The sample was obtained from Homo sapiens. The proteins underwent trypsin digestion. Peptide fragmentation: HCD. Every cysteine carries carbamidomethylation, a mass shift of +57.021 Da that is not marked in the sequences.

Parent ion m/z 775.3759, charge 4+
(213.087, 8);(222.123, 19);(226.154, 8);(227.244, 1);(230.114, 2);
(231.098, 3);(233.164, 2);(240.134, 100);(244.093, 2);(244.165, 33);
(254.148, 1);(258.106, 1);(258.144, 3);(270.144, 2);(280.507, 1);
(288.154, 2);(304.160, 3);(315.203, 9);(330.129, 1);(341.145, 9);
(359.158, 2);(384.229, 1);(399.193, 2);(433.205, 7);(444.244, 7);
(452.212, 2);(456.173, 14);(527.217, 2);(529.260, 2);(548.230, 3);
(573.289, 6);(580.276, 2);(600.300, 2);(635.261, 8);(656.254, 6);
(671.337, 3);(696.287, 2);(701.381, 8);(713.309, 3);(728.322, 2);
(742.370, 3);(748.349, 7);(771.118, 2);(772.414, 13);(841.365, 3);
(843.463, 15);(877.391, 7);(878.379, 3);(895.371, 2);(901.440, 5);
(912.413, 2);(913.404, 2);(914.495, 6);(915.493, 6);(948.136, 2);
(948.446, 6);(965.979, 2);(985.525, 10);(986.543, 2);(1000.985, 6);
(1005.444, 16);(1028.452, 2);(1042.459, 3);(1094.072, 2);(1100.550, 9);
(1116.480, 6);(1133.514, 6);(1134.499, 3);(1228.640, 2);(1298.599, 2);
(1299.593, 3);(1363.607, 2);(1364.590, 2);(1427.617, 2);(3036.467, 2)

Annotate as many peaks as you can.
y2 +PK	244.165
y3 +A	315.203
y4 +E	444.244
y5 +E	573.289
y6 +K	701.381
y7 +A	772.414
y8 +A	843.463
y9 +A	914.495
y10 +A	985.525
y11 +D	1100.550
y12 +K	1228.640
y19^2	1000.985
b2 +EK	258.144
b6	713.309
b8 +AE	913.404
b12	1298.599
b13 +E	1427.617
y2-18	226.154
b2-18	240.134
b4-18	452.212
b5-18	580.276
b6-17	696.287
b8-18	895.371
prec-17^4	771.118
PD internal	213.087
DQ internal	244.093
AEG internal	258.106
AEE internal	330.129
PDQ internal	341.145
PDQD internal	456.173
PDQDAE internal	656.254
y9+i	915.493
b12+i	1299.593

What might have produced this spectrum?
EKPDQDAEGKAEEKEGEKDAAAAKEEAPK
Conf.: very high

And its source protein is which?
Brain acid soluble protein 1 (BASP1, P80723), residues 56 to 84.

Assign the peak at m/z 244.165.
At m/z 244.165 the ion is y2, which denotes the last 2 residues (PK), charge 1+.